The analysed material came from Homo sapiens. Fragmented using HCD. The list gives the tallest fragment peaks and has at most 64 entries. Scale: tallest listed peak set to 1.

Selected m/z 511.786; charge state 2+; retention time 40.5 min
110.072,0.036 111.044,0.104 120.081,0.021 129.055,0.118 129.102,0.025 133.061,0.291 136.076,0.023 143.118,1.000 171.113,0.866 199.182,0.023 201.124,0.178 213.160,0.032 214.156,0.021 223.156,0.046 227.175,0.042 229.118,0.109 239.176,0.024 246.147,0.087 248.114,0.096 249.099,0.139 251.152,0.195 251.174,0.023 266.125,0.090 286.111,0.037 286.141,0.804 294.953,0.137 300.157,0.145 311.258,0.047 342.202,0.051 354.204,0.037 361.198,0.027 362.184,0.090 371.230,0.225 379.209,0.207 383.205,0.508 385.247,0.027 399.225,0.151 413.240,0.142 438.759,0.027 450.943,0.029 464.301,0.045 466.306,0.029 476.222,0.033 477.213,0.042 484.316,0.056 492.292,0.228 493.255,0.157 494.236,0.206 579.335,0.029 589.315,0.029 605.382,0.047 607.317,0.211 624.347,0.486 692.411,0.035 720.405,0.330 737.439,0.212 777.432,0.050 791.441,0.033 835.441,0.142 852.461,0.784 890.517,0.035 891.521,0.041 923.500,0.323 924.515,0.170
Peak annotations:
m/z 110.07: immonium H
m/z 133.06: y1
m/z 143.12: a2
m/z 171.11: b2
m/z 199.18: int LL-CO
m/z 223.16: int HI-CO
m/z 227.18: int LL
m/z 229.12: y2-NH3
m/z 246.15: y2
m/z 251.15: int HI
m/z 266.13: int QH
m/z 286.14: b3
m/z 300.16: int ADL
m/z 342.20: int DLL
m/z 371.23: a4
m/z 379.21: int LQH
m/z 383.21: y3
m/z 399.23: b4
m/z 413.24: int ADLL
m/z 492.29: int LLQH
m/z 493.26: y4-H2O
m/z 494.24: y4-NH3
m/z 607.32: y5-NH3
m/z 624.35: y5
m/z 720.41: y6-NH3
m/z 737.44: y6
m/z 777.43: b7
m/z 835.44: y7-NH3
m/z 852.46: y7
m/z 890.52: b8
m/z 923.50: y8
ID: VADLLQHIN
Match probability: 0.99
Modified residues: none; Chemical formula: C45H75N13O14; Matched intensity: 82%; Bond coverage: 7 of 8; Precursor neutral mass: 1021.557 Da; Residues the ladder does not order: L5-Q6